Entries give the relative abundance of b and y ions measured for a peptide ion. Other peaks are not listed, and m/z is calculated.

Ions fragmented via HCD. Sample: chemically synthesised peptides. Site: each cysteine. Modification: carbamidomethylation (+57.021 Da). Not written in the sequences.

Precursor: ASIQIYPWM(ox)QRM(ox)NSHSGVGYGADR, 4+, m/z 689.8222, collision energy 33
<159.076, 17.1> b2
<175.119, 33.6> y1
<181.095, 1.8> y3++
<272.160, 10.3> b3
<400.219, 26.7> b4
<418.204, 6.7> y4
<509.739, 10.7> y10++
<513.303, 5.5> b5
<553.255, 4.5> y11++
<581.268, 7.2> y5
<638.289, 39.8> y6
<661.956, 7.0> y17+++
<673.977, 12.9> b17+++
<694.307, 100.0> y18+++
<737.358, 10.1> y7
<748.662, 59.6> y19+++
<780.361, 8.9> b20+++
<786.357, 14.3> y20+++
<794.379, 36.4> y8
<823.048, 10.7> b22+++
<825.874, 7.4> y15++
<826.390, 4.6> b13++
<829.043, 6.1> y21+++
<881.411, 39.3> y9
<899.391, 6.0> y16++
<1010.462, 6.9> b17++
<1018.470, 5.4> y10
<1040.957, 27.6> y18++
<1122.489, 9.9> y19++

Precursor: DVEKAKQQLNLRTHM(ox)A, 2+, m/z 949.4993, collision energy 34
<215.103, 61.8> b2
<237.090, 8.5> y2
<344.145, 30.9> b3
<374.149, 13.7> y3
<472.240, 24.4> b4
<475.197, 11.9> y4
<543.277, 100.0> b5
<550.287, 6.5> y9++
<631.298, 20.8> y5
<671.372, 30.4> b6
<678.364, 11.2> y11++
<712.404, 6.8> b12++
<713.883, 14.3> y12++
<744.382, 17.6> y6
<762.928, 7.3> b13++
<777.930, 38.3> y13++
<799.431, 25.8> b7
<831.458, 44.4> b14++
<842.452, 20.3> y14++
<858.425, 34.8> y7
<891.986, 17.5> y15++
<904.975, 13.5> b15++
<927.489, 13.0> b8
<971.509, 27.7> y8
<1040.573, 8.9> b9
<1099.568, 32.7> y9
<1154.616, 6.3> b10
<1227.626, 50.2> y10
<1267.700, 8.0> b11
<1355.721, 24.3> y11
<1423.802, 6.7> b12
<1426.758, 16.7> y12

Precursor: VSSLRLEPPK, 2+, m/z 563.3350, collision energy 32
<147.113, 4.6> y1
<187.108, 7.3> b2
<244.166, 31.6> y2
<272.166, 0.6> b5++
<274.140, 0.7> b3
<328.708, 0.3> b6++
<341.218, 88.3> y3
<370.227, 0.6> y6++
<393.229, 7.3> b7++
<426.769, 0.3> y7++
<441.756, 9.7> b8++
<470.285, 3.8> y8++
<490.282, 2.8> b9++
<513.801, 10.6> y9++
<543.325, 5.9> b5
<583.345, 0.9> y5
<656.409, 4.8> b6
<739.446, 2.4> y6
<785.452, 100.0> b7
<852.530, 1.3> y7
<882.504, 13.2> b8
<939.562, 7.5> y8
<979.557, 0.4> b9
<1026.594, 9.0> y9